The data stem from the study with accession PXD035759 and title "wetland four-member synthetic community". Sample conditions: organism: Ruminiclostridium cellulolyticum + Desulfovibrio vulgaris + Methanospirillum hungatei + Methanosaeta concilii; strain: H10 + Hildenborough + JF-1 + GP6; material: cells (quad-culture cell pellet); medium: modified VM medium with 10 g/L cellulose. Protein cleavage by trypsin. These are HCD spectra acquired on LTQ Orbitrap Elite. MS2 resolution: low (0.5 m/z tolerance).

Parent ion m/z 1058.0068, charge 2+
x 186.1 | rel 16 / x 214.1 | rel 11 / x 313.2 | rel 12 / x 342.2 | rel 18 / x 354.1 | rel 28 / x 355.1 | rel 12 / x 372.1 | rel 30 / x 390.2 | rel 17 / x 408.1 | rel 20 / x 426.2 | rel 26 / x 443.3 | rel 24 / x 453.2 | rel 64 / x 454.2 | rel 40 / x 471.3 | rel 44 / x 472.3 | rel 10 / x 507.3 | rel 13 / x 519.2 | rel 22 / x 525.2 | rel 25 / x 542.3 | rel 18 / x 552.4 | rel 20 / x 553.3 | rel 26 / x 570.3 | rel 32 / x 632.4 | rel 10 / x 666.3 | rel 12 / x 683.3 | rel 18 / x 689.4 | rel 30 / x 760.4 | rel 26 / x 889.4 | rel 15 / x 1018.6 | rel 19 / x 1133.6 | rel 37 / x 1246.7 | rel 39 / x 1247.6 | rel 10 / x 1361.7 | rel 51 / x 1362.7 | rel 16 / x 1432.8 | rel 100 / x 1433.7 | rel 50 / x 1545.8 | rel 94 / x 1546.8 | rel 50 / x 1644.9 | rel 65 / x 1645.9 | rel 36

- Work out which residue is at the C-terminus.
  Lysine, i.e. K.

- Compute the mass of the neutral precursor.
  Evaluating 2 × (m/z − 1.00728) gives 2113.999 Da.

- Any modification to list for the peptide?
  The answer is no.

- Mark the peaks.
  [(354.1, "b4-18"), (372.1, "b4"), (390.2, "y3"), (443.3, "a5"), (453.2, "b5-18"), (471.3, "b5"), (472.3, "b5 13C"), (519.2, "y4"), (542.3, "a6"), (552.4, "b6-18"), (553.3, "b6-17"), (570.3, "b6"), (632.4, "y5"), (666.3, "b7-17"), (683.3, "b7"), (689.4, "y6"), (760.4, "y7"), (889.4, "y8"), (1018.6, "y9"), (1133.6, "y10"), (1246.7, "y11"), (1247.6, "y11 13C"), (1361.7, "y12"), (1362.7, "y12 13C"), (1432.8, "y13"), (1433.7, "y13 13C"), (1545.8, "y14"), (1546.8, "y14 13C"), (1644.9, "y15"), (1645.9, "y15 13C")]

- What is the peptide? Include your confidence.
  - EGANVVIADIDEEAGLENEK, 99%

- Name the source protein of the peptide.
  Short-chain dehydrogenase/reductase SDR (Ccel_1173, B8I030, Ruminiclostridium cellulolyticum), residues 29 to 48.